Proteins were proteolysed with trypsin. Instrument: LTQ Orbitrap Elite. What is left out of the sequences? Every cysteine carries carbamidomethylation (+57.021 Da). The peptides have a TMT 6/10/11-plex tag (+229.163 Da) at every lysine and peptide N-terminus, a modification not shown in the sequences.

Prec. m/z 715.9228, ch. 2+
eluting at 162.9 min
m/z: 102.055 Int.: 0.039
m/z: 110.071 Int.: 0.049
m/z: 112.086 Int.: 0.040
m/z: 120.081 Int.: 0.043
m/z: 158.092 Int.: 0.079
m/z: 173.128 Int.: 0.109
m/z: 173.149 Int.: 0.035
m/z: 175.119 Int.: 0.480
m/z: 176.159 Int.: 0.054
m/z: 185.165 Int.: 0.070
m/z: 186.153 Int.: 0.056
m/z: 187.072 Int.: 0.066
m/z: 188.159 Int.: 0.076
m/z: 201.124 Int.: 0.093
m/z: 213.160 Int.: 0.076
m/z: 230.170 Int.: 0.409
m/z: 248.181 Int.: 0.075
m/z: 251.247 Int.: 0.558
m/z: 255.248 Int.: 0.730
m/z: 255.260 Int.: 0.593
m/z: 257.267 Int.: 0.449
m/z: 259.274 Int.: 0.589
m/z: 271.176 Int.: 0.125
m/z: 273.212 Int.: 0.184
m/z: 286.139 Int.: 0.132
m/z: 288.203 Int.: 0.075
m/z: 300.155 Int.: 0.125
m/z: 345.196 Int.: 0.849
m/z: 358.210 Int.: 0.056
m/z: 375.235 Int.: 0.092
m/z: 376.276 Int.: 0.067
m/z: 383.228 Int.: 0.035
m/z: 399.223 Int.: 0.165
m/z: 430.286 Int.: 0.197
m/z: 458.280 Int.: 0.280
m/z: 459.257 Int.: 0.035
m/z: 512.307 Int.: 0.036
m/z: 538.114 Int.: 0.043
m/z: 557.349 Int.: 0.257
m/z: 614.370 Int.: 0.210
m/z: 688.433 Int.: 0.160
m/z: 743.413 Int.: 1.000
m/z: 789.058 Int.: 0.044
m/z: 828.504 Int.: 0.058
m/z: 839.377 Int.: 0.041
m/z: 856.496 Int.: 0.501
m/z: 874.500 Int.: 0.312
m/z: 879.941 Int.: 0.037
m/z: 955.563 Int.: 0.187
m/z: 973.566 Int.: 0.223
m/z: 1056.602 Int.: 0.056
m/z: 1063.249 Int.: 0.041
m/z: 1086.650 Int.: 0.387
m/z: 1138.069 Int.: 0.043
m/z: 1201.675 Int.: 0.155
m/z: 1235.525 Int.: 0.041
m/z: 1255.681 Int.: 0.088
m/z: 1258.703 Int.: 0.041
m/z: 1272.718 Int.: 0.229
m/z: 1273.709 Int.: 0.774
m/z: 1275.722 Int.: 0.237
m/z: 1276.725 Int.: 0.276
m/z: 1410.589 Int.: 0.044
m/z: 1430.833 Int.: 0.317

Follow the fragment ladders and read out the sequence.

The precursor at m/z 715.9228 with charge 2+ has a neutral mass of 1429.831 Da.

y series from the C-terminal end, starting value H2O + H+ (19.018):
y1 175.119: +156.101 = R
y2 288.203: +113.084 = L/I
y3 375.235: +87.032 = S
y? 688.433: +313.198 = residues left unassigned
y? 874.500: +186.067 = a mass that would fit W, or A + D, or E + G
y? 973.566: +99.066 = V
y? 1086.650: +113.084 = L/I
From the last y ion to the intact peptide (MH+): 344.19 = D with the terminal +229.16

b ladder from the N-terminus, baseline proton = 1.007:
b1 345.196: +344.189 = D with the terminal +229.16
b2 458.280: +113.084 = L/I
b3 557.349: +99.069 = V
b4 614.370: +57.021 = G
b5 743.413: +129.043 = E
b6 856.496: +113.083 = L/I
b7 955.563: +99.067 = V
b8 1056.602: +101.039 = T
Subtracting water and the last b ion from MH+: 356.23 = residues left unassigned

With a calculated mass of 1429.834 Da, DIVGELVTSLR is the matched peptide. The steps do not tell L from I, so the letters chosen there are not shown by the ladders.

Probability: 99%
Marked peaks: 102.055 = Imm-E, 112.086 = Imm-R-NH3, 158.092 = y1-NH3, 173.128 = VT-CO internal, 175.119 = y1, 185.165 = IV-CO internal, 187.072 = GE internal, 201.124 = VT internal, 213.160 = IV internal, 230.170 = tag ion, 271.176 = y2-NH3, 286.139 = VGE internal, 288.203 = y2, 300.155 = GEL internal, 345.196 = b1, 358.210 = y3-NH3, 375.235 = y3, 399.223 = IVGE internal, 430.286 = a2, 458.280 = b2, 459.257 = y4-NH3, 557.349 = b3, 614.370 = b4, 688.433 = y6, 743.413 = b5, 828.504 = a6, 856.496 = b6, 874.500 = y8, 955.563 = b7, 973.566 = y9, 1056.602 = b8, 1086.650 = y10, 1430.833 = p